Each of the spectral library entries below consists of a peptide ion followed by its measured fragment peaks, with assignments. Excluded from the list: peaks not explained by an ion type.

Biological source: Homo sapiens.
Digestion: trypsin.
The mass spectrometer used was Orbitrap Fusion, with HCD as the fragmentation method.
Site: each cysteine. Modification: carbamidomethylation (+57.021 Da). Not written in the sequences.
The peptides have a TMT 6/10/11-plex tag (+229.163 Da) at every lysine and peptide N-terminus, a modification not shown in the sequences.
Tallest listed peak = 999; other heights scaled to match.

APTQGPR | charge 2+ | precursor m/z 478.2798
112.087 70 imm(R-NH3)
158.092 99 y1-NH3
175.119 247 y1
230.170 805 intact tag
255.145 436 y2-NH3
272.172 66 y2
273.212 331 a1
301.207 682 b1
312.166 419 y3-NH3
327.166 64 int(PTQ)
329.193 68 y3
440.225 51 y4-NH3
469.274 112 p-H2O(2+)
481.297 63 b3-H2O
499.305 207 b3
558.301 60 y5
599.373 168 a4
609.356 49 b4-H2O
627.366 421 b4
638.327 80 y6-NH3
655.352 999 y6
666.375 65 b5-H2O
667.363 103 b5-NH3
684.388 543 b5
Estimated probability: 98%

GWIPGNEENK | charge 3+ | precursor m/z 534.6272
102.055 76 imm(E)
230.170 284 intact tag
269.124 153 int(PGN)
287.190 52 b1
376.275 414 y1
398.167 113 int(PGNE)
445.276 108 a2
473.269 563 b2
490.319 543 y2
500.252 65 y7-NH3(2+)
508.763 81 y7(2+)
558.360 189 a3
586.355 999 b3
601.350 76 y3-H2O
619.362 321 y3
730.395 55 y4-H2O
740.430 199 b5
748.405 115 y4
854.472 108 b6
902.444 49 y6-NH3
919.472 71 y6
Estimated probability: 99%